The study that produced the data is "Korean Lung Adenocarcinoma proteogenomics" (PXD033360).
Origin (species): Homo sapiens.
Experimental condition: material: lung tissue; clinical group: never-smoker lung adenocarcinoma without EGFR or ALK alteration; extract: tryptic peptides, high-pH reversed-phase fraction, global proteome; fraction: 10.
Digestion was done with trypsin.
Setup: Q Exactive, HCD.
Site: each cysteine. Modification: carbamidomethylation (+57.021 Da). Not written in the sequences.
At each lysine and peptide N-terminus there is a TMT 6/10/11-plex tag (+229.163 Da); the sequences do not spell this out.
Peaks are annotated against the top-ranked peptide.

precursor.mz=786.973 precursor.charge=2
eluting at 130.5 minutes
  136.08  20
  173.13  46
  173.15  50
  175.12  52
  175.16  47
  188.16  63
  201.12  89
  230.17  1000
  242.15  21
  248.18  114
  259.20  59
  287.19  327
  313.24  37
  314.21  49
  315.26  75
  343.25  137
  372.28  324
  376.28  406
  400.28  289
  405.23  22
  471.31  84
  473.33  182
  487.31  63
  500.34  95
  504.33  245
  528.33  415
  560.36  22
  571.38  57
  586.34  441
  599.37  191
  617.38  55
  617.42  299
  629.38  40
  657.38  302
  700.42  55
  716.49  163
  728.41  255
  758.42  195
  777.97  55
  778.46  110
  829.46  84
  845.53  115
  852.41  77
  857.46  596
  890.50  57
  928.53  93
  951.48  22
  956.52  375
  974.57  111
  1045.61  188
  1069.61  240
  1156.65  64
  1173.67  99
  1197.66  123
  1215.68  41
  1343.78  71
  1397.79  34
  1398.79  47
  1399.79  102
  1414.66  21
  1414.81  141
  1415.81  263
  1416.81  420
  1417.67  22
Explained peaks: 376.28 y1 +K | 504.33 y2 +Q | 617.42 y3 +L | 716.49 y4 +V | 845.53 y5 +E | 974.57 y6 +E | 1045.61 y7 +A | 1173.67 y8 +Q | 287.19 b1 +G | 400.28 b2 +I | 528.33 b3 +Q | 599.37 b4 +A | 728.41 b5 +E | 857.46 b6 +E | 956.52 b7 +V | 1069.61 b8 +L | 1197.66 b9 +Q | 487.31 y2-NH3 | 1156.65 y8-NH3 | 259.20 a1 | 372.28 a2 | 500.34 a3 | 571.38 a4 | 700.42 a5 | 829.46 a6 | 928.53 a7 | 777.97 prec-H2O(2+) | 778.46 prec-NH3(2+) | 242.15 int IQ | 230.17 cleaved tag
Ranked matches:
  GIQAEEVLQK (firm, 99%)
Modified residues: only the fixed ones
Chemical formula: C64[13C]8H123N15[15N]2O21
Intensity explained: 65%
Bonds covered: 9 of 9
Source protein: Guanylate-binding protein 5 (GBP5, Q96PP8)
Position in protein: 452-461
Residues whose order the peaks leave open: none